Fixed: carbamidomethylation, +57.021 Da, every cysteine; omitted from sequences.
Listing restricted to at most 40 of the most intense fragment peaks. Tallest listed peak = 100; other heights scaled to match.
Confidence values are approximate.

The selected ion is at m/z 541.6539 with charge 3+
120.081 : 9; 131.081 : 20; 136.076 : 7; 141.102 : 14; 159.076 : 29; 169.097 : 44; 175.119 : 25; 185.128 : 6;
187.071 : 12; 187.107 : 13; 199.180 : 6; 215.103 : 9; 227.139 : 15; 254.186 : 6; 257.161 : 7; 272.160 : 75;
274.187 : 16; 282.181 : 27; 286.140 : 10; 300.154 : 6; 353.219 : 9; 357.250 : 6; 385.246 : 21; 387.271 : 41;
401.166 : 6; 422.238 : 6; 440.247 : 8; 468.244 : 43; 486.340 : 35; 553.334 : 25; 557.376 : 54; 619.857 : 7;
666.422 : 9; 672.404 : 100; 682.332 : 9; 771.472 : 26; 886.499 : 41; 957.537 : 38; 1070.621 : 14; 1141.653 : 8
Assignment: SALLPAIADVDAVIVR 0.99
Modifications: none | Monoisotopic mass: 1621.9403 Da | Backbone bonds with an ion: 14 of 15 | Taxon: Frankia alni | Order not shown by the fragments: S1-A2
Peak identities:
120.081 : 9 = none; 131.081 : 20 = a2; 136.076 : 7 = none; 141.102 : 14 = internal PA-CO; 159.076 : 29 = b2; 169.097 : 44 = internal PA; 175.119 : 25 = y1; 185.128 : 6 = internal AL;
187.071 : 12 = internal AD; 187.107 : 13 = internal DV-CO; 199.180 : 6 = none; 215.103 : 9 = internal DV; 227.139 : 15 = none; 254.186 : 6 = none; 257.161 : 7 = y2-NH3; 272.160 : 75 = b3;
274.187 : 16 = y2; 282.181 : 27 = internal LPA; 286.140 : 10 = internal ADV; 300.154 : 6 = internal IAD; 353.219 : 9 = internal PAIA; 357.250 : 6 = a4; 385.246 : 21 = b4; 387.271 : 41 = y3;
401.166 : 6 = internal ADVD; 422.238 : 6 = none; 440.247 : 8 = none; 468.244 : 43 = internal PAIAD; 486.340 : 35 = y4; 553.334 : 25 = b6; 557.376 : 54 = y5; 619.857 : 7 = y12++;
666.422 : 9 = b7; 672.404 : 100 = y6; 682.332 : 9 = none; 771.472 : 26 = y7; 886.499 : 41 = y8; 957.537 : 38 = y9; 1070.621 : 14 = y10; 1141.653 : 8 = y11

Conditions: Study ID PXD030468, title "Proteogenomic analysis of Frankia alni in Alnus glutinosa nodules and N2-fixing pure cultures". Organism(s): Frankia alni. Sample details: strain: ACN14a. Enzyme used for proteolysis: trypsin. Note that the instrument was Q Exactive HF.